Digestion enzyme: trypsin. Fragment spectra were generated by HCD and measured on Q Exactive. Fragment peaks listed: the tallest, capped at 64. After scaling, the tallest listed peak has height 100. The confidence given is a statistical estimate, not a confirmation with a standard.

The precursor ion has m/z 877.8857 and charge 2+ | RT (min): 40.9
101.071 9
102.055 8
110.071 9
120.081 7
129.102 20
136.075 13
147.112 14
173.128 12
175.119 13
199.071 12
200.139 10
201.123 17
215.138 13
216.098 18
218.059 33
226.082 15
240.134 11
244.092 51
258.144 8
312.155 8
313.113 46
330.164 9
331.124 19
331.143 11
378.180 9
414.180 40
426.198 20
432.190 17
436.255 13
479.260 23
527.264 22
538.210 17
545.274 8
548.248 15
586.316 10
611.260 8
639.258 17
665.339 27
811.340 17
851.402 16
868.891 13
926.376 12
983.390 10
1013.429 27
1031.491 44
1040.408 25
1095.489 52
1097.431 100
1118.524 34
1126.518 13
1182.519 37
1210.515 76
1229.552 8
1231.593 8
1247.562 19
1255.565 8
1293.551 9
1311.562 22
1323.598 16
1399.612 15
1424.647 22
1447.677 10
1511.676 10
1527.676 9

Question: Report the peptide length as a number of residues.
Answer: 15 residues in total.

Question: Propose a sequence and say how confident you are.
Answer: NESLESPM[Oxidation]GEWGFQK (firm, 99%)

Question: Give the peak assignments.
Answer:
* 101.071 = Imm-Q
* 102.055 = Imm-E
* 120.081 = Imm-F
* 129.102 = y1-H2O+
* 147.112 = y1+
* 216.098 = a2+
* 226.082 = b2-H2O+
* 244.092 = b2+
* 258.144 = y2-NH3+
* 312.155 = internal ESL-H2O
* 313.113 = b3-H2O+
* 330.164 = internal ESL
* 331.124 = b3+
* 479.260 = y4+
* 548.248 = y9++
* 665.339 = y5+
* 851.402 = y7+
* 1031.491 = y9-CH4SO+
* 1095.489 = y9+
* 1118.524 = y10-CH4SO+
* 1182.519 = y10+
* 1247.562 = y11-CH4SO+
* 1293.551 = y11-H2O+
* 1311.562 = y11+
* 1424.647 = y12+
* 1447.677 = y13-CH4SO+
* 1511.676 = y13+
Probable second peptide in the scan: GC[Carbamidomethyl]ITIIGGGDTATC[Carbamidomethyl]C[Carbamidomethyl]AK (2+), giving b2+ 218.059, b3+ 331.143, y3+ 378.180, b4+ 432.190, y4+ 538.210, b5+ 545.274, y5+ 639.258, y7+ 811.340, y9+ 983.390, y10+ 1040.408, y11+ 1097.431, y12+ 1210.515, y13+ 1323.598